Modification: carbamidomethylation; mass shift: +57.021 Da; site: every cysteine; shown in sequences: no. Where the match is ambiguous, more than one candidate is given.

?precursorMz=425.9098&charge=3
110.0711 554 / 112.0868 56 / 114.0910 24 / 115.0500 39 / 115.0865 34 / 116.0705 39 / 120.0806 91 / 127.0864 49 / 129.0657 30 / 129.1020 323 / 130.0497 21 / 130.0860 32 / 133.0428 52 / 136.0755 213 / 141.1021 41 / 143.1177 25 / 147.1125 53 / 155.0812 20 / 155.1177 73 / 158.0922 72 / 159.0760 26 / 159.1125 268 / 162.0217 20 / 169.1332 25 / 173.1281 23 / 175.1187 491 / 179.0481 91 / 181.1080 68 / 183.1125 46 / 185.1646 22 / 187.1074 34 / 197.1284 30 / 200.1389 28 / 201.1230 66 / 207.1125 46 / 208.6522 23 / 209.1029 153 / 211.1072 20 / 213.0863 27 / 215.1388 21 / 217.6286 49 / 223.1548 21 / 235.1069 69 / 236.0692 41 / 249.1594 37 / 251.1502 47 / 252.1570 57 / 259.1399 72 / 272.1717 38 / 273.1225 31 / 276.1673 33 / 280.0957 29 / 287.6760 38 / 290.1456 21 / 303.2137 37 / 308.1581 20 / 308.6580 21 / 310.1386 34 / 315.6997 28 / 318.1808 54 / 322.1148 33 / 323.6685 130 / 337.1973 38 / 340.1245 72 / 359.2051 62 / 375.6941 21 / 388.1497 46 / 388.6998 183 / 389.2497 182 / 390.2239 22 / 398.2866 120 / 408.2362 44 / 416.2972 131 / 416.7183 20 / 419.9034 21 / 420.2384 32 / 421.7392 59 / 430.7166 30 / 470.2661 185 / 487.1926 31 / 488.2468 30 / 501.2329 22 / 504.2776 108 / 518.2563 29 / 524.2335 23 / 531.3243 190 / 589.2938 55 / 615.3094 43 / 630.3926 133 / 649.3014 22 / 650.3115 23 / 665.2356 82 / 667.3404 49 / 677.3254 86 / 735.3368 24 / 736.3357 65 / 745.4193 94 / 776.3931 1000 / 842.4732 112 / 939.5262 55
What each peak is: 110.0711 is imm(H), 175.1187 is y1, 531.3243 is y4, 470.2661 is y8++, 209.1029 is b2, 630.3926 is y5, 416.2972 is y3, 323.6685 is b6++, 398.2866 is y3-H2O, 842.4732 is y7, 745.4193 is y6, 158.0922 is y1-NH3, 181.1080 is a2, 421.7392 is y7++, 112.0868 is imm(R-NH3), 939.5262 is y8, 217.6286 is b4++, 337.1973 is b3, 303.2137 is y2, 310.1386 is int. PPD, 420.2384 is parent-NH3+++, 430.7166 is b8++, 315.6997 is y5++, 200.1389 is y3-NH3++, 208.6522 is y3++, 524.2335 is int. PPDVD, 419.9034 is parent-H2O+++
What it could be:
1. HAKPPDVDLKR (confidence 0.99)
Elemental formula: C56H94N18O16
Theoretical neutral mass: 1274.7095 Da
Share of listed intensity explained: 38%
Backbone bonds with an ion: 9 of 10
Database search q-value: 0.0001
Neutral mass: 1274.708 Da
Residues whose order the peaks leave open: H1-A2

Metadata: This sample is of Bos taurus origin. The sample: material: rod outer segment membranes. Protein digestion was performed with trypsin. MS instrument: Orbitrap Exploris 480 | fragmentation: HCD.